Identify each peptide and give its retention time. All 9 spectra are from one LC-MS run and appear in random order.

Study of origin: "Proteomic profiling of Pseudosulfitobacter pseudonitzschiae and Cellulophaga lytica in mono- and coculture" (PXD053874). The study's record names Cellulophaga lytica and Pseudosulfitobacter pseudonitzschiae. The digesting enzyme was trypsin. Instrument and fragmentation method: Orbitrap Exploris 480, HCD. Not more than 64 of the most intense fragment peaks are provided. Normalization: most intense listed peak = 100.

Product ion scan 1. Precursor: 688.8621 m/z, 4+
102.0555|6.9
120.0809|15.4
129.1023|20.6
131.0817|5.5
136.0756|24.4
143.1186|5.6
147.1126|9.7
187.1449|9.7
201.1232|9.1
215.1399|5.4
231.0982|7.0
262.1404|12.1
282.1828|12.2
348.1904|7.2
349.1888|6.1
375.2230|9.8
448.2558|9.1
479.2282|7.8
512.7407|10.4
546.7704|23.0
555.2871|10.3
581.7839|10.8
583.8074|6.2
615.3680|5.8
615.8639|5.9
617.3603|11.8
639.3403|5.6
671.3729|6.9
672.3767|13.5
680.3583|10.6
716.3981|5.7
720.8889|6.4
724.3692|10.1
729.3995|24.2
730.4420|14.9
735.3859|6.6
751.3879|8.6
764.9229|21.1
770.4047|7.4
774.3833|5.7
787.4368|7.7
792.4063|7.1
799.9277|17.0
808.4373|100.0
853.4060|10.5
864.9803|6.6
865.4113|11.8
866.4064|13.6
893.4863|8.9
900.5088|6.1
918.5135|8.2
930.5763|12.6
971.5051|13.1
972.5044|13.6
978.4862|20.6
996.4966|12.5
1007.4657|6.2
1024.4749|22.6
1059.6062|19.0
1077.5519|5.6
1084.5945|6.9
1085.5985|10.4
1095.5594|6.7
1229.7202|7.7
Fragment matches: [(147.1126, "y_1 +K"), (262.1404, "y_2 +D"), (375.2230, "y_3 +L"), (617.3603, "y_5 +NK"), (730.4420, "y_6 +L"), (930.5763, "y_8 +SL"), (1059.6062, "y_9 +E"), (1229.7202, "y_11 +GL"), (615.3680, "y_11^2"), (672.3767, "y_12^2 +N"), (729.3995, "y_13^2 +N"), (764.9229, "y_14^2 +A"), (808.4373, "y_15^2 +S"), (864.9803, "y_16^2 +I"), (893.4863, "y_17^2 +G"), (349.1888, "b_3 +YGK"), (448.2558, "b_4 +V"), (724.3692, "b_6 +FE"), (853.4060, "b_7 +E"), (1024.4749, "b_9 +NG"), (512.7407, "b_9^2"), (129.1023, "y_1-H2O"), (720.8889, "y_13-NH3^2"), (799.9277, "y_15-NH3^2"), (1007.4657, "b_9-NH3"), (201.1232, "internal-IS"), (102.0555, "Imm-E"), (120.0809, "Imm-F"), (136.0756, "Imm-Y"), (615.8639, "y_11^2 isotope")]
Best match: YGKVFEENGISANNGLESLLNKLDK
Est. probability: 99%
Likely also present: DKISLLDGEIIDATVMSNK (3+, m/z 688.03): y_3 348.1904, y_4 479.2282, y_8 865.4113, b_9 971.5051, b_10 1084.5945
RT (min): 39.5

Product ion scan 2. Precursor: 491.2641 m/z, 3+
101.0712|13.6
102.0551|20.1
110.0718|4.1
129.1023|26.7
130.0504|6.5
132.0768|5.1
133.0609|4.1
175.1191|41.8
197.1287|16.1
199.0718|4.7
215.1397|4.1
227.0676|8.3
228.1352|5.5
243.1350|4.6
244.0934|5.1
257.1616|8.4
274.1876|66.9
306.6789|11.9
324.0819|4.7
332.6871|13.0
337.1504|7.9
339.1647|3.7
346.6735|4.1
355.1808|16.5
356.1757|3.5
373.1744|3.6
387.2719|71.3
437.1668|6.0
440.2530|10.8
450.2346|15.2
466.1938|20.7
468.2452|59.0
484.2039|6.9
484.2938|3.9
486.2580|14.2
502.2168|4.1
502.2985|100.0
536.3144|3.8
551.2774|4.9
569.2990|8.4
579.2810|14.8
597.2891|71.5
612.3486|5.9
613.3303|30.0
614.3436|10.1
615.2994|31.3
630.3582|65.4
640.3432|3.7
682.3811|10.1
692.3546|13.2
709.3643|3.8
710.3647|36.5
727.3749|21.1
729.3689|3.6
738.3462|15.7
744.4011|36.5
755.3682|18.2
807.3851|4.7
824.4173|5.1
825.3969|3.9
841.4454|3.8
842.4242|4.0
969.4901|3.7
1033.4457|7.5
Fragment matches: [(175.1191, "y_1 +R"), (274.1876, "y_2 +V"), (387.2719, "y_3 +I"), (502.2985, "y_4 +D"), (630.3582, "y_5 +Q"), (744.4011, "y_6 +N"), (373.1744, "b_3 +EDK"), (486.2580, "b_4 +I"), (615.2994, "b_5 +E"), (842.4242, "b_7 +IN"), (257.1616, "y_2-NH3"), (484.2938, "y_4-H2O"), (612.3486, "y_5-H2O"), (613.3303, "y_5-NH3"), (306.6789, "y_5-H2O^2"), (727.3749, "y_6-NH3"), (227.0676, "b_2-H2O"), (468.2452, "b_4-H2O"), (597.2891, "b_5-H2O"), (824.4173, "b_7-H2O"), (825.3969, "b_7-NH3"), (102.0551, "a_1"), (215.1397, "internal-IE-CO"), (228.1352, "internal-IN"), (243.1350, "internal-IE"), (244.0934, "internal-QD"), (101.0712, "Imm-Q")]
Best match: EDKIEINQDIVR
Est. probability: 99%
RT (min): 23.4

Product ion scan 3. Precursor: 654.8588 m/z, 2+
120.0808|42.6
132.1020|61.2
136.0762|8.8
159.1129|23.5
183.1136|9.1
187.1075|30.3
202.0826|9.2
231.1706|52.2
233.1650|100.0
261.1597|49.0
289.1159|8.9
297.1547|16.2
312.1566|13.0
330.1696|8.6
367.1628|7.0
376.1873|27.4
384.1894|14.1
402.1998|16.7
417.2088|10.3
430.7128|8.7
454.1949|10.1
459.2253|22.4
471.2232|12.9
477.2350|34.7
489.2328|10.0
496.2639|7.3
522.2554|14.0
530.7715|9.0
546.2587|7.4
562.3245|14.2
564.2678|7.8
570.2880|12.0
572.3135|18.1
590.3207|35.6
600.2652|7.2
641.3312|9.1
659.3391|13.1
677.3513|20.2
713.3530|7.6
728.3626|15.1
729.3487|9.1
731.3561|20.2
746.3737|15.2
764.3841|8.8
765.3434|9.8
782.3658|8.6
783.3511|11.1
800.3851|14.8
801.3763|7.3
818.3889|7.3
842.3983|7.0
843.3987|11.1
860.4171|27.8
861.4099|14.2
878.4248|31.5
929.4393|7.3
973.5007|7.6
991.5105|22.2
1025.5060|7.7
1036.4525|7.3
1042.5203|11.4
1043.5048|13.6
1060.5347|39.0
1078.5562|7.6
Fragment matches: [(132.1020, "y_1 +I"), (231.1706, "y_2 +V"), (261.1597, "b_2 +FI"), (376.1873, "b_3 +D"), (477.2350, "b_4 +T"), (590.3207, "b_5 +L"), (677.3513, "b_6 +S"), (764.3841, "b_7 +S"), (878.4248, "b_8 +N"), (991.5105, "b_9 +L"), (459.2253, "b_4-H2O"), (572.3135, "b_5-H2O"), (659.3391, "b_6-H2O"), (746.3737, "b_7-H2O"), (860.4171, "b_8-H2O"), (973.5007, "b_9-H2O"), (1060.5347, "b_10-H2O"), (233.1650, "a_2"), (562.3245, "a_5"), (159.1129, "internal-SV-CO"), (187.1075, "internal-SV"), (202.0826, "internal-SN"), (289.1159, "internal-SSN"), (402.1998, "internal-LSSN"), (120.0808, "Imm-F")]
Best match: FIDTLSSNLSVI
Est. probability: 99%
RT (min): 44.2

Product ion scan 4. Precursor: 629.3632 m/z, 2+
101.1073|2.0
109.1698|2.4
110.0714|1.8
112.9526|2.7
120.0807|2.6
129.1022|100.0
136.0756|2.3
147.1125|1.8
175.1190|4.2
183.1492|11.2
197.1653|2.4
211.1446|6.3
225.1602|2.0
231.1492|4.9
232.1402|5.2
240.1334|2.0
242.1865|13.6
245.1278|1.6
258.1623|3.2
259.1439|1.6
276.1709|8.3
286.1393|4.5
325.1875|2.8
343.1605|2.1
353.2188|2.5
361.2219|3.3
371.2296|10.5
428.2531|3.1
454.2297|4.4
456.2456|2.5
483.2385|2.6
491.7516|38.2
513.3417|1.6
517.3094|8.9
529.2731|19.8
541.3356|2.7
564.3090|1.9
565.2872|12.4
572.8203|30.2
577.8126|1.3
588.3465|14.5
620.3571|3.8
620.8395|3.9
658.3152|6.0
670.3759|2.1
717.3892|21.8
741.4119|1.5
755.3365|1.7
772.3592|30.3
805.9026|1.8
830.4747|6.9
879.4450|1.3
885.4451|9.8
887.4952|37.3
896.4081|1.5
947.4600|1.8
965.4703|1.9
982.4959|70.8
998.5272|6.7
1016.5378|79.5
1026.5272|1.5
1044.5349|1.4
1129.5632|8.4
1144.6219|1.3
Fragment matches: [(175.1190, "y_1 +R"), (361.2219, "y_3 +SV"), (517.3094, "y_5 +GV"), (588.3465, "y_6 +A"), (717.3892, "y_7 +E"), (830.4747, "y_8 +L"), (887.4952, "y_9 +G"), (1016.5378, "y_10 +E"), (572.8203, "y_11^2 +K"), (242.1865, "b_2 +LK"), (371.2296, "b_3 +E"), (428.2531, "b_4 +G"), (541.3356, "b_5 +L"), (670.3759, "b_6 +E"), (741.4119, "b_7 +A"), (998.5272, "y_10-H2O"), (564.3090, "y_11-NH3^2"), (225.1602, "b_2-NH3"), (353.2188, "b_3-H2O"), (513.3417, "a_5"), (620.3571, "precursor-H2O^2"), (101.1073, "Imm-K")]
Best match: LKEGLEAGVSVR
Est. probability: 99%
RT (min): 17.4

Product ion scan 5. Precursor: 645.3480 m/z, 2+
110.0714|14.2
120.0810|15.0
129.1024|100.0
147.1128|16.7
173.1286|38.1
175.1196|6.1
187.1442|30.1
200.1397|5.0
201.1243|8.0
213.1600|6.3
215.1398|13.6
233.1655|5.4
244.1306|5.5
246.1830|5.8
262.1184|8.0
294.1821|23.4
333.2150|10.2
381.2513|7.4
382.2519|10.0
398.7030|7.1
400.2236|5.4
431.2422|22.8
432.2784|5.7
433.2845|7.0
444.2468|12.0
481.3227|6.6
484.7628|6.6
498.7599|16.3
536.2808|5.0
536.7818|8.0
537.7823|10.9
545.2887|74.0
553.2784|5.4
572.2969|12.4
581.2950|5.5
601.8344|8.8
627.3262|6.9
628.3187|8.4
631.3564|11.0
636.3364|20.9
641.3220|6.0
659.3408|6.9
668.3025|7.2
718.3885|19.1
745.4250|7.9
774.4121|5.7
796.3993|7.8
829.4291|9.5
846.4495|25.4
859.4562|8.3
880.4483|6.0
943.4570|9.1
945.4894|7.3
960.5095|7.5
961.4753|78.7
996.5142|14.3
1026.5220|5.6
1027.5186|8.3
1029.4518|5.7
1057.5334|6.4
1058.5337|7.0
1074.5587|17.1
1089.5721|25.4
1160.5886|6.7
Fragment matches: [(147.1128, "y_1 +K"), (294.1821, "y_2 +F"), (431.2422, "y_3 +H"), (631.3564, "y_5 +SI"), (718.3885, "y_6 +S"), (846.4495, "y_7 +Q"), (961.4753, "y_8 +D"), (1089.5721, "y_9 +K"), (545.2887, "y_9^2"), (601.8344, "y_10^2 +L"), (201.1243, "b_2 +SL"), (444.2468, "b_4 +KD"), (659.3408, "b_6 +QS"), (859.4562, "b_8 +SI"), (996.5142, "b_9 +H"), (498.7599, "b_9^2"), (129.1024, "y_1-H2O"), (829.4291, "y_7-NH3"), (943.4570, "y_8-H2O"), (536.2808, "y_9-H2O^2"), (536.7818, "y_9-NH3^2"), (641.3220, "b_6-H2O"), (173.1286, "a_2"), (636.3364, "precursor-H2O^2"), (244.1306, "internal-KD"), (110.0714, "Imm-H"), (120.0810, "Imm-F")]
Best match: SLKDQSSIHFK
Est. probability: 99%
RT (min): 14.6

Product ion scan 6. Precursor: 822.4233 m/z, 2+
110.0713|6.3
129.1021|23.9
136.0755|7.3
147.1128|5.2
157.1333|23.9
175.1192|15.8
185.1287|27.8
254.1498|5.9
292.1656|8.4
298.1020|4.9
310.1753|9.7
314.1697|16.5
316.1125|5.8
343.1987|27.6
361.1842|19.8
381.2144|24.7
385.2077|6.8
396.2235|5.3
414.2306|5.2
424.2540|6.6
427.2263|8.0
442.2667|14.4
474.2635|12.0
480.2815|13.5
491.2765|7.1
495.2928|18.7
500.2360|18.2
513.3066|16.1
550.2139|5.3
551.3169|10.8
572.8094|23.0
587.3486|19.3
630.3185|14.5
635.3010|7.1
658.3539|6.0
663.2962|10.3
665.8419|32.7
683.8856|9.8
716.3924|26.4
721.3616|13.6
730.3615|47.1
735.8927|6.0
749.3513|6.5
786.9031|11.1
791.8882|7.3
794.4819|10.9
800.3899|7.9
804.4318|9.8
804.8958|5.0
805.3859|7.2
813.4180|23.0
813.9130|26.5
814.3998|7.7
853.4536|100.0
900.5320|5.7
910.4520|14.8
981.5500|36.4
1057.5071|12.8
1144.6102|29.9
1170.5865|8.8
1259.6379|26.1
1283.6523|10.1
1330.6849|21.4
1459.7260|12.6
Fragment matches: [(175.1192, "y_1 +R"), (361.1842, "y_3 +GE"), (474.2635, "y_4 +I"), (587.3486, "y_5 +L"), (716.3924, "y_6 +E"), (853.4536, "y_7 +H"), (427.2263, "y_7^2"), (981.5500, "y_8 +K"), (491.2765, "y_8^2"), (1144.6102, "y_9 +Y"), (572.8094, "y_9^2"), (1259.6379, "y_10 +D"), (630.3185, "y_10^2"), (1330.6849, "y_11 +A"), (665.8419, "y_11^2"), (1459.7260, "y_12 +E"), (730.3615, "y_12^2"), (786.9031, "y_13^2 +L"), (185.1287, "b_2 +AL"), (314.1697, "b_3 +E"), (385.2077, "b_4 +A"), (500.2360, "b_5 +D"), (663.2962, "b_6 +Y"), (1057.5071, "b_9 +KHE"), (1170.5865, "b_10 +L"), (1283.6523, "b_11 +I"), (721.3616, "y_12-H2O^2"), (910.4520, "b_8-H2O"), (157.1333, "a_2"), (635.3010, "a_6"), (813.4180, "precursor-H2O^2"), (813.9130, "precursor-NH3^2"), (292.1656, "internal-YK"), (298.1020, "internal-EAD-H2O"), (316.1125, "internal-EAD"), (110.0713, "Imm-H"), (136.0755, "Imm-Y")]
Best match: ALEADYKHELIGER
Est. probability: 99%
RT (min): 20.8

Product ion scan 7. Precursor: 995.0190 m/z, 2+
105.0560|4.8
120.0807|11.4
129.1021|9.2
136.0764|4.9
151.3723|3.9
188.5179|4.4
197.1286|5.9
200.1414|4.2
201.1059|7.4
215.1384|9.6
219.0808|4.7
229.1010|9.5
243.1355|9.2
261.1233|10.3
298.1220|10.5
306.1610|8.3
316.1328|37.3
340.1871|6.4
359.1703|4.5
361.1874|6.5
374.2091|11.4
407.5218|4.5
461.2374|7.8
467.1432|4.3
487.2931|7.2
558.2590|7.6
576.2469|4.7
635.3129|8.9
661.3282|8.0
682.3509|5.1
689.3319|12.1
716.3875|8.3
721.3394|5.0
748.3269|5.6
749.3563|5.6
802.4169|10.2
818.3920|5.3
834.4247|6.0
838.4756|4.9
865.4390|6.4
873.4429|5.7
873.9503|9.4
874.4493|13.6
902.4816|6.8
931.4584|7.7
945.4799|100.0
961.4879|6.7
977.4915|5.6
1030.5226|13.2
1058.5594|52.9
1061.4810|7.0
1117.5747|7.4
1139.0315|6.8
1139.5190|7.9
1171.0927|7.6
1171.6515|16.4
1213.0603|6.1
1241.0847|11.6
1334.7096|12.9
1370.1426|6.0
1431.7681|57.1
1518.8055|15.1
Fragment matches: [(635.3129, "y_5"), (749.3563, "y_6 +N"), (945.4799, "y_8 +PV"), (1058.5594, "y_9 +L"), (1171.6515, "y_10 +I"), (1334.7096, "y_11 +Y"), (1431.7681, "y_12 +P"), (716.3875, "y_12^2"), (1518.8055, "y_13 +S"), (873.9503, "y_15^2 +PM"), (243.1355, "b_2 +IE"), (340.1871, "b_3 +P"), (558.2590, "b_5 +MS"), (931.4584, "b_8 +PYI"), (865.4390, "y_15-NH3^2"), (215.1384, "a_2"), (197.1286, "internal-PV"), (201.1059, "internal-PM-CO"), (219.0808, "internal-MS"), (229.1010, "internal-PM"), (261.1233, "internal-PY"), (298.1220, "internal-PMS-H2O"), (316.1328, "internal-PMS"), (359.1703, "internal-NPF"), (374.2091, "internal-PYI"), (461.2374, "internal-SPYI"), (487.2931, "internal-PYIL"), (576.2469, "internal-PMSPY"), (689.3319, "internal-PMSPYI"), (120.0807, "Imm-F"), (136.0764, "Imm-Y"), (874.4493, "y_15^2 isotope")]
Best match: IEPMSPYILPVNPFESR
Est. probability: 90%
RT (min): 46.0

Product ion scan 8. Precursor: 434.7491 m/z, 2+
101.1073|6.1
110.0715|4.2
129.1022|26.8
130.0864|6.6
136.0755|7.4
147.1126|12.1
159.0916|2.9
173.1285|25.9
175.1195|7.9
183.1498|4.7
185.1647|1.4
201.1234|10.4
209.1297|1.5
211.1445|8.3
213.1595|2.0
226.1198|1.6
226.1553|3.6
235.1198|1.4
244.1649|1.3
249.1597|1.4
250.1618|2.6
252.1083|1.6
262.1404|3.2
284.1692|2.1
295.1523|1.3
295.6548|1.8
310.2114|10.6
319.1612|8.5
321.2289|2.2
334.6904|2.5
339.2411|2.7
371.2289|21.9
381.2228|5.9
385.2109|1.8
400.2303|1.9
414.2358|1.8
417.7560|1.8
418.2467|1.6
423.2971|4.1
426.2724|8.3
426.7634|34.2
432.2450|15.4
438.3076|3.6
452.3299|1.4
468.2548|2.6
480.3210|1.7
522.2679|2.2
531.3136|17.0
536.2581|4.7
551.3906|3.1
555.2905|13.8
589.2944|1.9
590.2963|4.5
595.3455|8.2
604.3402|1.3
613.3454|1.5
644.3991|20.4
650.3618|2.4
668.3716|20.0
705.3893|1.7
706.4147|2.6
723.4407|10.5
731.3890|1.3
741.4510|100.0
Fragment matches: [(147.1126, "y_1 +K"), (284.1692, "y_2 +H"), (381.2228, "y_3 +P"), (468.2548, "y_4 +S"), (555.2905, "y_5 +S"), (668.3716, "y_6 +L"), (334.6904, "y_6^2"), (201.1234, "b_2 +SL"), (129.1022, "y_1-H2O"), (130.0864, "y_1-NH3"), (226.1198, "y_4-NH3^2"), (650.3618, "y_6-H2O"), (173.1285, "a_2"), (385.2109, "internal-LSSP"), (101.1073, "Imm-K"), (110.0715, "Imm-H")]
Best match: SLLSSPHK
Est. probability: 99%
Likely also present: KPLVIGDK (2+, m/z 435.28): b_2 226.1553, y_2 262.1404, y_3 319.1612, b_3 339.2411, y_4 432.2450, b_4 438.3076, y_5 531.3136, b_5 551.3906, y_6 644.3991, b_7 723.4407, y_7 741.4510
RT (min): 12.0

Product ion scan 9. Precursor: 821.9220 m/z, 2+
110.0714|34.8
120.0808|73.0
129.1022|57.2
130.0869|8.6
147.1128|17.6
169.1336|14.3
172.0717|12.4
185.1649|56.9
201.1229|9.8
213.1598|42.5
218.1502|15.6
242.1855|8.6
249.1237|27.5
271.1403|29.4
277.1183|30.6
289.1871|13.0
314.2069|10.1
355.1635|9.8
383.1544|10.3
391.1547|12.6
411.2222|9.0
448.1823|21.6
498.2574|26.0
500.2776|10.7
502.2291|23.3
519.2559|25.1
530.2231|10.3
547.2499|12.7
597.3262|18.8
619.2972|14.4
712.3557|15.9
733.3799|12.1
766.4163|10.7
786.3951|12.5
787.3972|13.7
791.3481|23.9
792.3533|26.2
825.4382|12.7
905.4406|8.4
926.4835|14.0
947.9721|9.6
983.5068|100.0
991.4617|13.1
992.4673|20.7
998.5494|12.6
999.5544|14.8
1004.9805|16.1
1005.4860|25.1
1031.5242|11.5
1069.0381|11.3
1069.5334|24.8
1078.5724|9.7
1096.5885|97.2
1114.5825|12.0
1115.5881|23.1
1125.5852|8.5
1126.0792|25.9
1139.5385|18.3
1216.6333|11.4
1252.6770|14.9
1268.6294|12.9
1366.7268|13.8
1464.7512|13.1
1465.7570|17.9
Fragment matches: [(147.1128, "y_1 +K"), (411.2222, "y_3 +YT"), (498.2574, "y_4 +S"), (597.3262, "y_5 +V"), (712.3557, "y_6 +D"), (825.4382, "y_7 +L"), (926.4835, "y_8 +T"), (983.5068, "y_9 +G"), (1096.5885, "y_10 +I"), (1252.6770, "y_12 +GV"), (1366.7268, "y_13 +N"), (277.1183, "b_2 +FE"), (391.1547, "b_3 +N"), (448.1823, "b_4 +G"), (547.2499, "b_5 +V"), (129.1022, "y_1-H2O"), (130.0869, "y_1-NH3"), (1078.5724, "y_10-H2O"), (530.2231, "b_5-NH3"), (249.1237, "a_2"), (519.2559, "a_5"), (172.0717, "internal-NG"), (185.1649, "internal-VI-CO"), (213.1598, "internal-VI"), (271.1403, "internal-NGV"), (120.0808, "Imm-F")]
Best match: FENGVIGTLDVSYTK
Est. probability: 99%
RT (min): 32.9